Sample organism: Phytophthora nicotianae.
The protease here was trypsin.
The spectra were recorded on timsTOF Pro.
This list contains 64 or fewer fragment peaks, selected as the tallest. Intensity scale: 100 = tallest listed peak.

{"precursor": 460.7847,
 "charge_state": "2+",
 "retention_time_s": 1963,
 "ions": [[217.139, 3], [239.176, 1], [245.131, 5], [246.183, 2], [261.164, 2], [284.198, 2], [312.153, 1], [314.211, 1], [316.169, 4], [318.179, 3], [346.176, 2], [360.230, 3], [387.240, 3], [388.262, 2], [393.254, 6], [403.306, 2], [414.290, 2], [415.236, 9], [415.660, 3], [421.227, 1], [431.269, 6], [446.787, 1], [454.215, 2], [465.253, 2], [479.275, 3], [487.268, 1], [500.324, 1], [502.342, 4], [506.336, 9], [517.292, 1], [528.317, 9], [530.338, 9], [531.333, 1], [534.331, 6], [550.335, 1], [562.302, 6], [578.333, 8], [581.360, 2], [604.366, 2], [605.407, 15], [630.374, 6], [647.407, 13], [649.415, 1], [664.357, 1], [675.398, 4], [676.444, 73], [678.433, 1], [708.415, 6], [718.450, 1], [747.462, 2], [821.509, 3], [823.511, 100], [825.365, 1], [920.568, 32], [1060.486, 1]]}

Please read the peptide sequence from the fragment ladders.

The neutral mass of the precursor (m/z 460.7847, 2+) is 919.555 Da.

y ions: C-terminus first, starting mass water plus a proton (19.018):
y2 246.183: +227.165 = possibly K + V
y3 393.254: +147.071 = F
y4 506.336: +113.082 = L/I
y5 605.407: +99.071 = V
y6 676.444: +71.037 = A
y7 823.511: +147.067 = F
What is left from the last y ion to MH+: 97.05 = P

b-ion ladder, read starting at the N-terminus, from a single proton (1.007):
b2 245.131: +244.124 = possibly F + P, or L/I + M
b3 316.169: +71.038 = A
b4 415.236: +99.067 = V
b5 528.317: +113.081 = L/I
b6 675.398: +147.081 = F
Spacing between the final b ion and MH+ minus water: 227.15 = possibly A + R, or K + V

These steps get as far as PFAVLF(227.165 Da), leaving the gaps open. Read L as L or I.

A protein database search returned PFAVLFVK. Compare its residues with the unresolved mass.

VK weighs 227.163, for the gap of 227.165.
The peptide's calculated mass is 919.553 Da.

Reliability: firm, 99%
Ions assigned: y7 (823.51), y6 (676.44), parent (920.57), y5 (605.41), b4 (415.24), b5 (528.32), y4 (506.34), y3 (393.25), internal FAVL (431.27), b2 (245.13), b6 (675.40), b3 (316.17), a4 (387.24), a2 (217.14), internal VLF (360.23), y2 (246.18), internal AVL (284.20), internal LF (261.16), a5 (500.32)